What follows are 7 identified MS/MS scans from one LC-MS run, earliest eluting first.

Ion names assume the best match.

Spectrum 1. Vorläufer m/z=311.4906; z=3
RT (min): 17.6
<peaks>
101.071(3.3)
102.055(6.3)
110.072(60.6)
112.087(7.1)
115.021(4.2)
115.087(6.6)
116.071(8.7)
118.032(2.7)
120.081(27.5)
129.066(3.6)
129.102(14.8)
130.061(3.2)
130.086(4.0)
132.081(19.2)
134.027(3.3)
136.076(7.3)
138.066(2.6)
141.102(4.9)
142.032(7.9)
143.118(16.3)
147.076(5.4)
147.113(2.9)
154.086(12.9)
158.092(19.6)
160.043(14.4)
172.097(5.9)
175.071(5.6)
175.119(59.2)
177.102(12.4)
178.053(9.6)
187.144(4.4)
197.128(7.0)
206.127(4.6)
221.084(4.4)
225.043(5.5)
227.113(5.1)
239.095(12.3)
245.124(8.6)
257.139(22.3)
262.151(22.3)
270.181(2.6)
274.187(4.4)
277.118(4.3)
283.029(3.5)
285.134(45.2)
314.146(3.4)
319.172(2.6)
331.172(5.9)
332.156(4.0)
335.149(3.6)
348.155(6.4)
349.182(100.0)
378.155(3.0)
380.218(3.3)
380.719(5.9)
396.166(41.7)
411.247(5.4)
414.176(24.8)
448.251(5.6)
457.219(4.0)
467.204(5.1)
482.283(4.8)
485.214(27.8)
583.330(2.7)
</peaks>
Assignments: 175.12 y1 +R; 262.15 y2 +S; 349.18 y3 +S; 448.25 y4 +V; 285.13 b2 +HF; 414.18 b3 +E; 485.21 b4 +A; 158.09 y1-NH3; 245.12 y2-NH3; 331.17 y3-H2O; 332.16 y3-NH3; 396.17 b3-H2O; 467.20 b4-H2O; 257.14 a2; 457.22 a4; 147.08 internal SS-CO; 175.07 internal SS; 277.12 internal FE; 348.16 internal FEA; 102.06 imm E; 110.07 imm H; 112.09 imm R-NH3; 120.08 imm F
Proposed peptide: HFEAVSSR
Match confidence: near certain
Precursor mass error: -1.3 ppm
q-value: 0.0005
Measured neutral mass: 931.450 Da

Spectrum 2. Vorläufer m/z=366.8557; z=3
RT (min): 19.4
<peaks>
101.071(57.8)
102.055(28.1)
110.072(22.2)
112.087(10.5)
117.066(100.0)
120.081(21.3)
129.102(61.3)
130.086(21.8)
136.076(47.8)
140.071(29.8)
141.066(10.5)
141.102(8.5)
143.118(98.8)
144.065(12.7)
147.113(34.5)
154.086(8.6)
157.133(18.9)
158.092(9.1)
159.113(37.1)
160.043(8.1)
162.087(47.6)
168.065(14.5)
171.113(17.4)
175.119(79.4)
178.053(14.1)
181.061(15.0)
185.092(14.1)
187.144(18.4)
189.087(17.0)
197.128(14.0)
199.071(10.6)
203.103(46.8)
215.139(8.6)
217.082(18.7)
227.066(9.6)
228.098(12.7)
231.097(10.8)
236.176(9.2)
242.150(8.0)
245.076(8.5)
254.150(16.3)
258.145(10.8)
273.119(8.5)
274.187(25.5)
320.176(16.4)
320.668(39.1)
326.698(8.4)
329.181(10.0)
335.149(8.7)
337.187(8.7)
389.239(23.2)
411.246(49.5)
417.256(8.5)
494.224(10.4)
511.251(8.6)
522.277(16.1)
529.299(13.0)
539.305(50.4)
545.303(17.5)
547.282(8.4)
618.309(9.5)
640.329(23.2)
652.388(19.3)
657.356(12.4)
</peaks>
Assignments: 175.12 y1 +R; 274.19 y2 +V; 411.25 y3 +H; 539.31 y4 +Q; 652.39 y5 +L; 326.70 y5++; 231.10 b2 +TE; 158.09 y1-NH3; 522.28 y4-NH3; 203.10 a2; 101.07 imm Q; 102.06 imm E; 110.07 imm H; 112.09 imm R-NH3
Proposed peptide: TEDTLQHVR
Match confidence: near certain
Precursor mass error: -1.1 ppm
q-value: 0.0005
Measured neutral mass: 1097.545 Da

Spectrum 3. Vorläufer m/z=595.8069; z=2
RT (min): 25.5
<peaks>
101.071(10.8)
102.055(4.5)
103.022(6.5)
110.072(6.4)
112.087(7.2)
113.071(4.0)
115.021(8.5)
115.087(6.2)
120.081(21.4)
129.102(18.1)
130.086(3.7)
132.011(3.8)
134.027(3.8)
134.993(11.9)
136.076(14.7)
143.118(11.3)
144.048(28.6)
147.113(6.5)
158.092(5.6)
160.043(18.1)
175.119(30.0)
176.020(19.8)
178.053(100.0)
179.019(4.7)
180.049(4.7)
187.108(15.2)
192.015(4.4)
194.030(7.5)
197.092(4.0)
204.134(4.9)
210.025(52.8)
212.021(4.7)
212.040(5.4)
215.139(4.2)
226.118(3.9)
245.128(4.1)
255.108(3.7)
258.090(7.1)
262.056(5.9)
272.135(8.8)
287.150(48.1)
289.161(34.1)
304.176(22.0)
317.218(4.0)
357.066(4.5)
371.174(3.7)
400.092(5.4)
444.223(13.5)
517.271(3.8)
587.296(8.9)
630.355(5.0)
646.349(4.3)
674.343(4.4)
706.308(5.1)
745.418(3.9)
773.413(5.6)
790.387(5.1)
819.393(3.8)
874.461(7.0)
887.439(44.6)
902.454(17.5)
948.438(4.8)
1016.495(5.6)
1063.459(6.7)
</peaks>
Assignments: 175.12 y1 +R; 289.16 y2 +N; 517.27 y4 +VE; 630.36 y5 +I; 790.39 y6 +C[Carbamidomethyl]; 887.44 y7 +P; 444.22 y7++; 304.18 b2 +FR; 674.34 b5 +PC[Carbamidomethyl]I; 773.41 b6 +V; 902.45 b7 +E; 1016.50 b8 +N; 158.09 y1-NH3; 272.14 y2-NH3; 287.15 b2-NH3; 646.35 a5; 745.42 a6; 874.46 a7; 587.30 prec-NH3++; 371.17 internal PC[Carbamidomethyl]I; 102.06 imm E; 112.09 imm R-NH3; 120.08 imm F
Proposed peptide: FRPC[Carbamidomethyl]IVENR
Match confidence: near certain
Precursor mass error: -2.8 ppm
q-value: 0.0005
Measured neutral mass: 1189.599 Da

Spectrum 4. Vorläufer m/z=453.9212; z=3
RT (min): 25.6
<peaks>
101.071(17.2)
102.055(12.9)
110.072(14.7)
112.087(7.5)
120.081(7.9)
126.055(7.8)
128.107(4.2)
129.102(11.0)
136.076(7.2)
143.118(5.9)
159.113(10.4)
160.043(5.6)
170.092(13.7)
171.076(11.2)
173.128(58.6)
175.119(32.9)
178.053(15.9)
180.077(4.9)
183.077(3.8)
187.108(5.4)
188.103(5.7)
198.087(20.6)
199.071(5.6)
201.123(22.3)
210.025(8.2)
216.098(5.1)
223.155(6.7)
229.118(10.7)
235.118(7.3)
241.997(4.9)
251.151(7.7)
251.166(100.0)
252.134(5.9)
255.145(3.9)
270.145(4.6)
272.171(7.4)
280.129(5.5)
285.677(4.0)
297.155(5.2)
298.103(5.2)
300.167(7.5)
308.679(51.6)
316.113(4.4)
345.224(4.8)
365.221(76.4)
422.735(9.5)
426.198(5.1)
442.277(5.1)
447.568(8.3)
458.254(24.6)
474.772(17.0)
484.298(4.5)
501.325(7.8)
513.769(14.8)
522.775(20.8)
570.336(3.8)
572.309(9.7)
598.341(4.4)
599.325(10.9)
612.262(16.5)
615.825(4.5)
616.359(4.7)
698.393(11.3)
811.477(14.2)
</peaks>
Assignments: 175.12 y1 +R; 272.17 y2 +P; 442.28 y4 +GL; 570.34 y5 +Q; 698.39 y6 +Q; 811.48 y7 +L; 474.77 y8++ +H; 201.12 b2 +TV; 255.15 y2-NH3; 297.16 b3-H2O; 173.13 a2; 101.07 imm Q; 110.07 imm H; 112.09 imm R-NH3
Proposed peptide: TVNPHLQQGLPR
Match confidence: near certain
Precursor mass error: -0.1 ppm
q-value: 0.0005
Organism: Macrostomum lignano
Measured neutral mass: 1358.742 Da

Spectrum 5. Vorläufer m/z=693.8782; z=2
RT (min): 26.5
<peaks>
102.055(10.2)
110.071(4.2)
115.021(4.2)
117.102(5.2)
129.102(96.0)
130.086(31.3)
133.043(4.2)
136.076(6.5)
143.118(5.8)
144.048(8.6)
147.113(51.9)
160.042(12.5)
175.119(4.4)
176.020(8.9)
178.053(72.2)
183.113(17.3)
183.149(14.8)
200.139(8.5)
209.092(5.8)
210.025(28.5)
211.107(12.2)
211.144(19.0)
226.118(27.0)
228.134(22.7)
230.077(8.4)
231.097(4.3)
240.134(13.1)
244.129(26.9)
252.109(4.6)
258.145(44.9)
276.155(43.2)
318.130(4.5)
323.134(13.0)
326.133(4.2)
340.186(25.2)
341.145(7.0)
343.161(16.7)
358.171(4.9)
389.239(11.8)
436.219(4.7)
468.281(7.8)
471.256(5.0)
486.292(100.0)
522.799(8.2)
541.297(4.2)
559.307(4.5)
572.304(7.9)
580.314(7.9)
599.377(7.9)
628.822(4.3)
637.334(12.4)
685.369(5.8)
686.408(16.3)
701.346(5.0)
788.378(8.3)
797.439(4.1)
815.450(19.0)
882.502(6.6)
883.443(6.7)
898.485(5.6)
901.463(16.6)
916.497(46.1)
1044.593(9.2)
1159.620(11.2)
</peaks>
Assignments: 147.11 y1 +K; 276.16 y2 +E; 389.24 y3 +L; 486.29 y4 +P; 599.38 y5 +L; 686.41 y6 +S; 815.45 y7 +E; 916.50 y8 +T; 1044.59 y9 +K; 522.80 y9++; 1159.62 y10 +D; 580.31 y10++; 637.33 y11++ +N; 228.13 b2 +LN; 343.16 b3 +D; 471.26 b4 +K; 572.30 b5 +T; 701.35 b6 +E; 788.38 b7 +S; 901.46 b8 +L; 129.10 y1-H2O; 130.09 y1-NH3; 258.15 y2-H2O; 468.28 y4-H2O; 797.44 y7-H2O; 898.49 y8-H2O; 628.82 y11-NH3++; 211.11 b2-NH3; 326.13 b3-NH3; 883.44 b8-H2O; 200.14 a2; 685.37 prec-NH3++; 183.15 internal LP-CO; 211.14 internal LP; 230.08 internal ND; 231.10 internal TE; 244.13 internal DK; 318.13 internal TES; 340.19 internal PLE; 358.17 internal NDK; 102.06 imm E
Proposed peptide: LNDKTESLPLEK
Match confidence: near certain
Precursor mass error: +1.2 ppm
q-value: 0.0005
Measured neutral mass: 1385.742 Da

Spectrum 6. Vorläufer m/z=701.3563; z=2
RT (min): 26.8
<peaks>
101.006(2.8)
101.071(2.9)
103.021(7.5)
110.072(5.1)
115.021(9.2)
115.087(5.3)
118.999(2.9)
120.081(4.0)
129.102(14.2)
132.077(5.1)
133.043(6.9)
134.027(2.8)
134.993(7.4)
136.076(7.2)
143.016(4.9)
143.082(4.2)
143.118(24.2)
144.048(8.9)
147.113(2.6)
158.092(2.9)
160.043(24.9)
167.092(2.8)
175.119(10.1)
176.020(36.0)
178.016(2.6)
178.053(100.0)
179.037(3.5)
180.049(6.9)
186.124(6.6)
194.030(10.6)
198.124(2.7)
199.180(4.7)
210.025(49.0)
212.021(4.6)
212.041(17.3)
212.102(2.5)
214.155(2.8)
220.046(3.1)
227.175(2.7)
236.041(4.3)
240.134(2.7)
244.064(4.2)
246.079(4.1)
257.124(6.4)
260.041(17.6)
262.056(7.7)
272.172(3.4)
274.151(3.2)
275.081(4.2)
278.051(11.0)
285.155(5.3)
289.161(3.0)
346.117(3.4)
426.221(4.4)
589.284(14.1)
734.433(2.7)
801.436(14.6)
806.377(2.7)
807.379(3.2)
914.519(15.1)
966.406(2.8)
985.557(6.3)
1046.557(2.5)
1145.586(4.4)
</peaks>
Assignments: 175.12 y1 +R; 289.16 y2 +N; 426.22 y3 +H; 589.28 y4 +Y; 801.44 y6 +VI; 914.52 y7 +L; 985.56 y8 +A; 1145.59 y9 +C[Carbamidomethyl]; 143.08 b2 +AA; 257.12 b3 +N; 158.09 y1-NH3; 115.09 a2; 110.07 imm H; 133.04 imm C(cam); 136.08 imm Y
Proposed peptide: AANC[Carbamidomethyl]ALVIYHNR
Match confidence: near certain
Precursor mass error: -0.2 ppm
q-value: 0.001
Measured neutral mass: 1400.698 Da

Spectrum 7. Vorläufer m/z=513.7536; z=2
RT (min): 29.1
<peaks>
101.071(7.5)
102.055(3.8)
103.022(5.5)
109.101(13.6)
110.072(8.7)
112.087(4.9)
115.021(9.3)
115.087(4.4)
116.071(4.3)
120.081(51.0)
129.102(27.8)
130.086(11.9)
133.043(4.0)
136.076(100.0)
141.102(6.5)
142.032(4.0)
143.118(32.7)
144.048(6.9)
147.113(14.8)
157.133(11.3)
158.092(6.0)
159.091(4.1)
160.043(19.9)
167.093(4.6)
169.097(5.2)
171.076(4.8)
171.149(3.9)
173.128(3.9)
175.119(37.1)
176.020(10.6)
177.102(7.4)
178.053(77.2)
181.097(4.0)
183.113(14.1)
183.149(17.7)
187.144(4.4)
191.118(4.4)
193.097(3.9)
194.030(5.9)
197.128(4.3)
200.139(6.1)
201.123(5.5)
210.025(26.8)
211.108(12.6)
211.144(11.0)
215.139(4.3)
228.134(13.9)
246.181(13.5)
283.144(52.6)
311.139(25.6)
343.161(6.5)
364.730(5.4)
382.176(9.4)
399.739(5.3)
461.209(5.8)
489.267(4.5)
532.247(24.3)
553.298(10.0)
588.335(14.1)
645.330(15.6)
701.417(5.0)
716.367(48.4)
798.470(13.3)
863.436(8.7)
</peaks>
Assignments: 175.12 y1 +R; 461.21 y4 +NGD; 532.25 y5 +A; 645.33 y6 +I; 716.37 y7 +A; 863.44 y8 +F; 311.14 b2 +YF; 382.18 b3 +A; 158.09 y1-NH3; 283.14 a2; 112.09 imm R-NH3; 120.08 imm F; 136.08 imm Y
Proposed peptide: YFAIANGDR
Match confidence: near certain
Precursor mass error: -0.4 ppm
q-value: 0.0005
Measured neutral mass: 1025.493 Da

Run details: The origin of the sample is Macrostomum lignano. Footprint, tail tissue or PNA pull-down proteins reduced (DTT), alkylated (iodoacetamide), digested with trypsin, chymotrypsin, V8, LysC or LysN, ZipTip C18 cleanup; nano-HPLC C18 column coupled to Q Exactive. Sample details: strain: DV1; material: adhesive footprints. Digestion protease: trypsin. The mass spectrometer used was Q Exactive, with HCD as the fragmentation method.